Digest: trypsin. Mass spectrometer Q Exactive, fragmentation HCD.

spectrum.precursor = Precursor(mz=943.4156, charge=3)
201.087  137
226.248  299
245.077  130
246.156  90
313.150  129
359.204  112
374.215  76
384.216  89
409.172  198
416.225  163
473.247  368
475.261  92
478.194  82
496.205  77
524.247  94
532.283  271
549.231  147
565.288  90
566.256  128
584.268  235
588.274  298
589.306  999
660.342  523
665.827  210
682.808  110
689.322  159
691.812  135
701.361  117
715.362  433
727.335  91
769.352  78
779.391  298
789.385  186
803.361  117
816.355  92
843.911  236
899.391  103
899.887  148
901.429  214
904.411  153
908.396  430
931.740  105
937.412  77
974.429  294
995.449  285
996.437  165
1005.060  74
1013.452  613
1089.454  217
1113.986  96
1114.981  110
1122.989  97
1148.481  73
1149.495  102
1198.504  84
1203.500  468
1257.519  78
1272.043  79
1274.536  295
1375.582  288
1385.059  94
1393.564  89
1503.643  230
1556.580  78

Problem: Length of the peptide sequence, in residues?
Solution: 30 residues.

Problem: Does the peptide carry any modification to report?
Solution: Yes, namely deamidation on N25.

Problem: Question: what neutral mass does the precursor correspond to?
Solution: Evaluating 3 × (m/z − 1.00728) gives 2827.225 Da.

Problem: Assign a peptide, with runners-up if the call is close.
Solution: {"QPAESAPSSGTPSQGATANDGNNTN[+0.9840]GGPSR": "secure, 99%"}

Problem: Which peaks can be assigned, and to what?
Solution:
mz,ion
359.204,y3
416.225,y4
473.247,y5
588.274,y6
689.322,y7
803.361,y8
974.429,y10
1089.454,y11
1203.500,y12
1274.536,y13
1375.582,y14
1503.643,y16
816.355,y17++
908.396,y19++
1122.989,y24++
584.268,b6
1013.452,b11
899.391,y9-H2O
1257.519,y13-NH3
899.887,y19-NH3++
1113.986,y24-H2O++
1149.495,y25-H2O++
409.172,b4-NH3
496.205,b5-NH3
566.256,b6-H2O
995.449,b11-H2O
937.412,precursor-H2O+++
201.087,int. AE
313.150,int. PSQ